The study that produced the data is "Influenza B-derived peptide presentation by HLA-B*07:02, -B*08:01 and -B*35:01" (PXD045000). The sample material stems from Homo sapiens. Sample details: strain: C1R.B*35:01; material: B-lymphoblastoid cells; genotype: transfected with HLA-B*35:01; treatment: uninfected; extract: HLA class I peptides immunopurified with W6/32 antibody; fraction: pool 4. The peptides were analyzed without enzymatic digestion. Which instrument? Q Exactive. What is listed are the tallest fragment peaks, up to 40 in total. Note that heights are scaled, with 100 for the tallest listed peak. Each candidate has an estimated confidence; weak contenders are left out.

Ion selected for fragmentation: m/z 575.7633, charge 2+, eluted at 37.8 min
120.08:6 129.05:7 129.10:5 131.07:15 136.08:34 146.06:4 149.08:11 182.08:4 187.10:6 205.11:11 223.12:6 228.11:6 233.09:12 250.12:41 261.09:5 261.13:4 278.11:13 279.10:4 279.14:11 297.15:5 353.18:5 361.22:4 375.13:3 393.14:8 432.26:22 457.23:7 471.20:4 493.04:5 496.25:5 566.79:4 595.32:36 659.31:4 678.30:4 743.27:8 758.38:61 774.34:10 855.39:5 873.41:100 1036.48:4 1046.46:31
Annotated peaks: 361.22 -> y_3 +SRV | 432.26 -> y_4 +A | 595.32 -> y_5 +Y | 758.38 -> y_6 +Y | 873.41 -> y_7 +D | 1036.48 -> y_8 +Y | 278.11 -> b_2 +NY | 393.14 -> b_3 +D | 855.39 -> y_7-H2O | 261.09 -> b_2-NH3 | 375.13 -> b_3-H2O | 250.12 -> a_2 | 279.10 -> int YD | 136.08 -> imm(Y)
Plausible peptides:
  NYDYYASRV: 0.99
PTMs: none
Molecular formula: C52H71N13O17
Matched intensity: 63%
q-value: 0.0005
Protein match: 3'(2'),5'-bisphosphate nucleotidase 1 (BPNT1, O95861)
Species: Homo sapiens
Measured neutral mass: 1149.512 Da